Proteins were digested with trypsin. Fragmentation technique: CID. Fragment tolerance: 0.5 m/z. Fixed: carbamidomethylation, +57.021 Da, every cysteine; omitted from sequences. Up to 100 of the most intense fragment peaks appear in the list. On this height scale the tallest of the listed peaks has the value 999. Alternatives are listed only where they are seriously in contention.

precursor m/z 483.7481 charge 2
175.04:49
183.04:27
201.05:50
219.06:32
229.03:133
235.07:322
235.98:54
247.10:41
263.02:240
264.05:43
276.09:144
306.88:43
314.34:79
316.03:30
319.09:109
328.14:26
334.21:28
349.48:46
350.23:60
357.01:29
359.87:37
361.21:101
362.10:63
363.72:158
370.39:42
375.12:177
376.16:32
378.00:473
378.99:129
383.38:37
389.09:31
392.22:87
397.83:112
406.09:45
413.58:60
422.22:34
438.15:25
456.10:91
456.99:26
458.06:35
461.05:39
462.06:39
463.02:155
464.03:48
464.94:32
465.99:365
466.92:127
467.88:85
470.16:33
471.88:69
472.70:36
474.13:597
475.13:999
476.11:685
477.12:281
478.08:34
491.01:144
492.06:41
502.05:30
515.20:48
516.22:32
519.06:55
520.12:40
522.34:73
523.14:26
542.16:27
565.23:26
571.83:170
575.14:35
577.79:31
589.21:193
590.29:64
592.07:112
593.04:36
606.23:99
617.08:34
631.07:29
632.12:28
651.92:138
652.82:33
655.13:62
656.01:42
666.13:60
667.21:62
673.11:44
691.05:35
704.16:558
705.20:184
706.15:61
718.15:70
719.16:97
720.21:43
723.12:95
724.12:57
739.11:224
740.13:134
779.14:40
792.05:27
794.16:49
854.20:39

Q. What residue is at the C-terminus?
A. R, that is, arginine.

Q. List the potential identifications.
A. DFDITVTR
ID confidence: 0.99
Not ruled out: none close

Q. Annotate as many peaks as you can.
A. 476.11 y4 | 704.16 y6 | 378.00 b3 | 235.07 a2 | 477.12 y4 isotope | 263.02 b2 | 589.21 y5 | 705.20 y6 isotope | 375.12 y3 | 491.01 b4 | 276.09 y2 | 378.99 b3 isotope | 592.07 b5 | 590.29 y5 isotope | 175.04 y1 | 492.06 b4 isotope | 593.04 b5 isotope | 376.16 y3 isotope

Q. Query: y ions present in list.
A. y1, y2, y3, y4, y5 and y6.

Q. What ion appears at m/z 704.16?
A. The annotation at m/z 704.16 is y6, which stands for the last 6 residues (DITVTR), charge 1+.